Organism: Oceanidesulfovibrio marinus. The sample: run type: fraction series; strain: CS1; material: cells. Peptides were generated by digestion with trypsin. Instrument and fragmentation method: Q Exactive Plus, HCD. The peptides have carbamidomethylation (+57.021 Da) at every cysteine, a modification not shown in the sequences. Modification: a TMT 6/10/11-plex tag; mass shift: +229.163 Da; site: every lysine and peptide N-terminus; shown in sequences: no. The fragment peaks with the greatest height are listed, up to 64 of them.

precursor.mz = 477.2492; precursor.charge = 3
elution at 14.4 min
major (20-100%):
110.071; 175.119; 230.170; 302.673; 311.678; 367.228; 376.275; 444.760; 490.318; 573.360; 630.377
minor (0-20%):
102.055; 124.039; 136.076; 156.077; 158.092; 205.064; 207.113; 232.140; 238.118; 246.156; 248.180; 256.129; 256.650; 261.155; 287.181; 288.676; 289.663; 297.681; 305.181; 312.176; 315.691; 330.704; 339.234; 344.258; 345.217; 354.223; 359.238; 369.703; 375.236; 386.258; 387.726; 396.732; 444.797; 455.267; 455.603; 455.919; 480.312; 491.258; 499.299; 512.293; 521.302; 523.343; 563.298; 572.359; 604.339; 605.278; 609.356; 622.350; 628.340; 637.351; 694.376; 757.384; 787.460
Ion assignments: 175.119 y1 +R, 246.156 y2 +A, 359.238 y3 +L, 563.298 y5 +GM[+15.9949], 367.228 b1 +H, 480.312 b2 +L, 609.356 b3 +E, 305.181 b3 2+, 369.703 b4 2+ +E, 158.092 y1-NH3, 499.299 y5-CH4SO, 628.340 y6-CH4SO, 757.384 y7-CH4SO, 339.234 a1, 455.919 precursor-CH4SO 3+, 102.055 E immonium, 110.071 H immonium, 230.170 intact tag
Top candidate: HLEEEGM[+15.9949]LAR - very strong
Share of listed intensity explained: 39% | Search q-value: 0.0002 | Observed mass: 1428.726 Da | Order not shown by the fragments: G6-M7